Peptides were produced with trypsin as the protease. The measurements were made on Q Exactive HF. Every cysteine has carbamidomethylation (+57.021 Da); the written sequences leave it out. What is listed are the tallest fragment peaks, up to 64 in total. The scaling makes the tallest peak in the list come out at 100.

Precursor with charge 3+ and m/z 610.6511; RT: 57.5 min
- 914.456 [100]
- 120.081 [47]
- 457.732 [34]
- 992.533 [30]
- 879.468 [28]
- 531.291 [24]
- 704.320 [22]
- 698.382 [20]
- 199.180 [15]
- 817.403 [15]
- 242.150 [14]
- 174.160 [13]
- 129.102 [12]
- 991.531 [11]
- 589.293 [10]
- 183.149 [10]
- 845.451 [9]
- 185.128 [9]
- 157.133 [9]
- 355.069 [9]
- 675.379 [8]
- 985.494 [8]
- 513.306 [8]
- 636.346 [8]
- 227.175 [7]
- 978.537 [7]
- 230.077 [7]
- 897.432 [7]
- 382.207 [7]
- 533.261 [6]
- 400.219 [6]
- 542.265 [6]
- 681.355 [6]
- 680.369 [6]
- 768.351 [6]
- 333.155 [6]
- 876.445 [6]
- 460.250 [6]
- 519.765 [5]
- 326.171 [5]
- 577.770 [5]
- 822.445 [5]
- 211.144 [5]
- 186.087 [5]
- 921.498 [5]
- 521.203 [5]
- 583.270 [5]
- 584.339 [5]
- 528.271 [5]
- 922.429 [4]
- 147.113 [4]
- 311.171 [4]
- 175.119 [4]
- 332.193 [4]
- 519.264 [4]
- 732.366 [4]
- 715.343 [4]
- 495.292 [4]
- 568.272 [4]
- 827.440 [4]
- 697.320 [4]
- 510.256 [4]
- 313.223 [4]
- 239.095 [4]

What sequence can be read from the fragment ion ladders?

Precursor (3+) at m/z 610.6511: neutral mass 1828.931 Da.

With water plus a proton (19.018) as the starting point, the y ladder from the C-terminus reads:
y1 147.113: +128.095 = K
y3 332.193: +185.080 = possibly A + N, or G + Q (order not shown)
y4 460.250: +128.057 = Q
y5 589.293: +129.043 = E
y6 704.320: +115.027 = D
y7 817.403: +113.083 = L/I
y8 914.456: +97.053 = P
y9 985.494: +71.038 = A
End of the y ladder to MH+: 844.44 = a stretch that the mass alone does not identify

Take a proton (1.007) as the start and read the b series from the N-terminus:
b2 185.128: +184.121 = possibly A + L/I (order not shown)
b 400.219: +215.091 = possibly N + T, or Q + S (order not shown)
b 513.306: +113.087 = L/I
b 584.339: +71.033 = A
b 698.382: +114.043 = N
b 845.451: +147.069 = F

Combined: <gap 184.121><gap 215.091>LANFAPLDEQ<gap 185.080>K. These steps give only the mass of each gap. Each L may be isoleucine.

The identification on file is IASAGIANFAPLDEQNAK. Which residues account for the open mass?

184.121 Da is IA, whose residues add up to 184.121.
215.091 Da is SAG, whose residues add up to 215.091.
185.080 Da is NA, whose residues add up to 185.080.
The whole peptide comes to 1828.932 Da, against 1828.931 measured.

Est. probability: 99%
Peak assignments: 147.113 y1, 332.193 y3, 460.250 y4, 589.293 y5, 704.320 y6, 817.403 y7, 914.456 y8, 457.732 y8^2+, 985.494 y9, 185.128 b2, 400.219 b5, 513.306 b6, 584.339 b7, 698.382 b8, 845.451 b9, 129.102 y1-H2O, 897.432 y8-NH3, 382.207 b5-H2O, 495.292 b6-H2O, 680.369 b8-H2O, 681.355 b8-NH3, 827.440 b9-H2O, 157.133 a2, 183.149 int. PL-CO, 186.087 int. AN, 211.144 int. PL, 242.150 int. AGI, 326.171 int. PLD, 333.155 int. ANF, 583.270 int. PLDEQ, 120.081 imm F